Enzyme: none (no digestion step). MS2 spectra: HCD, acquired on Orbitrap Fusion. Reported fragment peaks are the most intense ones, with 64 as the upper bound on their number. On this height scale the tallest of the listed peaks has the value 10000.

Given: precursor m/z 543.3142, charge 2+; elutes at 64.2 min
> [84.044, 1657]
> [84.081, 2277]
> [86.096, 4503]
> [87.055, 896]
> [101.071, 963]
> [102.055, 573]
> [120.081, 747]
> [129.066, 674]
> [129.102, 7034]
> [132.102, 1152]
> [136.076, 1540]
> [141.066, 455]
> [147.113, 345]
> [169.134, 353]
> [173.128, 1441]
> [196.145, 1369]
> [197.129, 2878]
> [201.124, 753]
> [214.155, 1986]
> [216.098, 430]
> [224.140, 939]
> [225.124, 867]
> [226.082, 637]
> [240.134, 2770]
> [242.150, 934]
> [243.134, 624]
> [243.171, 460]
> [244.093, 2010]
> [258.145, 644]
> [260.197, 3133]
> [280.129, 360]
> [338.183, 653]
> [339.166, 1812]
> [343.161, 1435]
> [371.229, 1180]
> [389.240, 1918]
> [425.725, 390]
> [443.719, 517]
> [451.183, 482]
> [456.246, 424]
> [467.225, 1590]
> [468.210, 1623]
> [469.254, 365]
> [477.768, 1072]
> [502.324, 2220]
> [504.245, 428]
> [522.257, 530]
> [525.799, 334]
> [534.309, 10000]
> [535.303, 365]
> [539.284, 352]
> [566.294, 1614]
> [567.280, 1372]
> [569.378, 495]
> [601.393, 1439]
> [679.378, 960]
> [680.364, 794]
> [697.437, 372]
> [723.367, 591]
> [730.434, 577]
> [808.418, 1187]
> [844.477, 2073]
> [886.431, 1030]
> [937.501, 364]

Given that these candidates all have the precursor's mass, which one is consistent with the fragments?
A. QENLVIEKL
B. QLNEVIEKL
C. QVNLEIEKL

The answer is B, QLNEVIEKL. The number of matched b and y ions is 6 for A, 9 for B and 5 for C.

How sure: confident, 99%
Assigned peaks:
84.044  E-H2O immonium
84.081  K-NH3 immonium
86.096  L/I immonium
87.055  N immonium
101.071  a1
102.055  E immonium
132.102  y1
214.155  a2
216.098  internal-NE-CO
224.140  b2-H2O
225.124  b2-NH3
226.082  internal-NE-H2O
240.134  internal-EK-H2O
242.150  b2
243.134  internal-IE
243.171  y2-NH3
244.093  internal-NE
258.145  internal-EK
260.197  y2
338.183  b3-H2O
339.166  b3-NH3
343.161  internal-NEV
371.229  y3-H2O
389.240  y3
456.246  internal-LNEV
467.225  b4-H2O
468.210  b4-NH3
469.254  b8-NH3 2+
477.768  b8 2+
502.324  y4
534.309  parent-H2O 2+
566.294  b5-H2O
567.280  b5-NH3
601.393  y5
679.378  b6-H2O
680.364  b6-NH3
730.434  y6
808.418  b7-H2O
844.477  y7
937.501  b8-NH3